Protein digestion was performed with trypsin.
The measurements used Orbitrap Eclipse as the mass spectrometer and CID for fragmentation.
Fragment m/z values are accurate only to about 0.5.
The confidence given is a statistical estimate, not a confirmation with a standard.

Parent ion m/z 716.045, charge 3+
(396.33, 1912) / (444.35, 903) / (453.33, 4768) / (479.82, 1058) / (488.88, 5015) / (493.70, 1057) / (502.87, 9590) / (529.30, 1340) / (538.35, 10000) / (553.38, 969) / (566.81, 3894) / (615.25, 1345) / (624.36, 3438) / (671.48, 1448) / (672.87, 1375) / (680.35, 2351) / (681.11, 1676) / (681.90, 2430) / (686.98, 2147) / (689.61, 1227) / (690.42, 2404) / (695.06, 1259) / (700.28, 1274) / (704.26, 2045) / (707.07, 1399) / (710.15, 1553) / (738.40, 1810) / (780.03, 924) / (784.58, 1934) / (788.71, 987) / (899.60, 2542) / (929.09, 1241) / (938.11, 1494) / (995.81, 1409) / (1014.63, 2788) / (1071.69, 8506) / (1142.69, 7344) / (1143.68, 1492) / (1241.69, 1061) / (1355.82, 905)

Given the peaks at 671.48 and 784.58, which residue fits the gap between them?
The gap comes to 113.10. The residue that fits is leucine or isoleucine (L/I), residue mass 113.08.

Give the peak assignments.
y(6) at 671.48; y(7) +I at 784.58; y(8) +D at 899.60; y(9) +D at 1014.63; y(10) +G at 1071.69; y(11) +A at 1142.69; y(12) +V at 1241.69; y(14) +GG at 1355.82; b(2) +(+304.21)-TF at 553.38; b(3) +H at 690.42; b(4)^2+ +T at 396.33; b(6)^2+ +GG at 453.33; b(7)^2+ +V at 502.87; b(8)^2+ +A at 538.35; b(9)^2+ +G at 566.81; b(10)^2+ +D at 624.36; b(11)^2+ +D at 681.90; b(12)^2+ +I at 738.40; b(16)^2+ at 938.11; b(11)-18^2+ at 672.87; b(13)-18^2+ at 780.03; b(16)-18^2+ at 929.09; y(16)-18^2+ or b(13)^2+ at 788.71; prec-18^3+ at 710.15; y(11) isotope at 1143.68

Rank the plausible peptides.
(+304.21)-TFHTGGVAGDDITQGLPR
Confidence: 99%

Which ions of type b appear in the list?
b2, b3, b4, b6, b7, b8, b9, b10, b11, b12 and b16.